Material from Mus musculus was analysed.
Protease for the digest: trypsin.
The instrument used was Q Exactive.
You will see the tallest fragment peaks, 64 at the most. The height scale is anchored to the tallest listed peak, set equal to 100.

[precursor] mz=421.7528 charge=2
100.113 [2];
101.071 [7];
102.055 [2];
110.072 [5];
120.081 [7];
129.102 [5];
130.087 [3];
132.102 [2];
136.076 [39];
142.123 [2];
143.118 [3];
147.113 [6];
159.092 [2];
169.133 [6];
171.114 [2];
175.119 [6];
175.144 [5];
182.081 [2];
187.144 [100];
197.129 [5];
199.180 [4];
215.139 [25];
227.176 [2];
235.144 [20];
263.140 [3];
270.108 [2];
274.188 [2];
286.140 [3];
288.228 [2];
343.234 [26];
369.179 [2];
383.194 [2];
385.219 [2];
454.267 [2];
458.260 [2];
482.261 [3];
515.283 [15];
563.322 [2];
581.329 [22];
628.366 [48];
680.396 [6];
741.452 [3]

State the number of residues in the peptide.
Length: 8 residues.

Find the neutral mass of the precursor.
With 1.00728 as the proton mass, (m/z − 1.00728) × 2 = 841.491 Da.

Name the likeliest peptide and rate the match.
- TLLGDPVK 99%

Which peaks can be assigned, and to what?
129.102 -> y1-H2O, 130.087 -> y1-NH3, 143.118 -> int(LG-CO), 147.113 -> y1, 171.114 -> int(LG), 187.144 -> a2, 197.129 -> b2-H2O, 199.180 -> int(LL-CO), 215.139 -> b2, 227.176 -> int(LL), 270.108 -> int(GDP), 286.140 -> int(LGD), 343.234 -> y3, 369.179 -> int(GDPV), 383.194 -> int(LGDP), 458.260 -> y4, 482.261 -> b5-H2O, 515.283 -> y5, 628.366 -> y6, 741.452 -> y7

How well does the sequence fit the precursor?
Calculated m/z 421.7527 implies an error of +0.2 ppm.

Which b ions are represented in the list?
b2.

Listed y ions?
y1, y3, y4, y5, y6 and y7.